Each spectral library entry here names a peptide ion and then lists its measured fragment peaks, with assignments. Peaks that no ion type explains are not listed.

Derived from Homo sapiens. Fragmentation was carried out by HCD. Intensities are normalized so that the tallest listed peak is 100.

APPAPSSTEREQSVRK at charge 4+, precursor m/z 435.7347
[129.103,2] [y(1)-H2O+]; [141.103,60] [a(2)+]; [157.098,3] [internal-PS-CO]; [169.099,36] [b(2)+]; [185.093,2] [internal-PS]; [195.114,1] [internal-PP]; [266.152,5] [b(3)+]; [337.188,4] [b(4)+]
[417.975,5] [y(15)++++]; [418.227,4] [y(15)++++ M+1]; [450.240,2] [internal-PPAPS]; [451.769,4] [y(7)++]; [468.583,41] [y(12)+++]; [489.319,2] [y(4)+]; [492.262,2] [y(13)+++]; [492.600,2] [y(13)+++ M+1]
[507.282,2] [y(8)-H2O++]; [516.288,8] [y(8)++]; [524.613,8] [y(14)+++]; [556.961,3] [y(15)+++]; [566.812,13] [y(9)++]; [601.321,3] [y(10)-H2O++]; [610.328,21] [y(10)++]; [617.377,1] [y(5)+]
[644.836,3] [y(11)-H2O++]; [653.845,26] [y(11)++]; [693.366,9] [y(12)-H2O++]; [693.862,10] [y(12)-NH3++]; [702.371,100] [y(12)++]; [728.885,2] [y(13)-H2O++]; [737.891,20] [y(13)++]; [786.414,3] [y(14)++]
ID confidence: 99%

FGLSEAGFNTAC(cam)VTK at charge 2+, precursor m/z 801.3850
[120.081,43] [imm F]; [129.102,47] [y(1)-H2O+]; [130.086,13] [y(1)-NH3+]; [143.118,12] [internal-GL-CO]; [147.113,21] [y(1)+]; [171.113,9] [internal-GL]; [173.128,11] [internal-LS-CO]; [177.102,13] [a(2)+]
[183.113,6] [internal-LS-H2O]; [199.071,7] [internal-SE-H2O]; [201.123,14] [internal-LS]; [205.097,61] [b(2)+]; [216.097,8] [internal-NT]; [217.082,23] [internal-SE]; [230.150,7] [y(2)-H2O+]; [240.134,12] [internal-GLS-H2O]
[248.160,26] [y(2)+]; [258.145,18] [internal-GLS]; [270.109,7] [internal-SEA-H2O]; [276.135,10] [internal-AGF]; [288.119,11] [internal-SEA]; [318.181,17] [b(3)+]; [347.229,12] [y(3)+]; [387.205,11] [b(4)-H2O+]
[405.213,12] [b(4)+]; [506.260,8] [a(5)+]; [507.259,48] [y(4)+]; [516.243,10] [b(5)-H2O+]; [534.255,6] [b(5)+]; [578.296,32] [y(5)+]; [679.345,28] [y(6)+]; [793.386,42] [y(7)+]
[940.455,20] [y(8)+]; [997.475,100] [y(9)+]; [1068.514,85] [y(10)+]; [1179.550,8] [y(11)-H2O+]; [1197.557,36] [y(11)+]; [1266.576,8] [y(12)-H2O+]; [1284.587,70] [y(12)+]; [1454.694,6] [y(14)+]
ID confidence: 99%

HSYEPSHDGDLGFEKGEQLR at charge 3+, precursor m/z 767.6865
[175.119,23] [y(1)+]; [197.103,21] [a(2)+]; [225.097,100] [b(2)+]; [365.717,9] [y(6)++]; [416.260,11] [y(3)+]; [477.190,21] [b(8)++]; [517.203,38] [b(4)+]; [563.215,53] [b(10)++]
[588.820,38] [y(10)++]; [602.325,74] [y(5)+]; [609.227,14] [internal-PSHDGD]; [648.266,21] [b(12)++]; [683.272,16] [b(6)-H2O+]; [730.413,37] [y(6)+]; [761.682,44] [precursor-H2O+++]; [859.461,47] [y(7)+]
[884.417,14] [y(16)-NH3++]; [892.932,76] [y(16)++]; [1038.990,16] [y(18)++]; [1063.553,63] [y(9)+]; [1082.492,39] [y(19)++]; [1176.635,23] [y(10)+]; [1348.671,40] [y(12)+]; [1463.719,24] [y(13)+]
[1784.854,15] [y(16)+]
ID confidence: 99%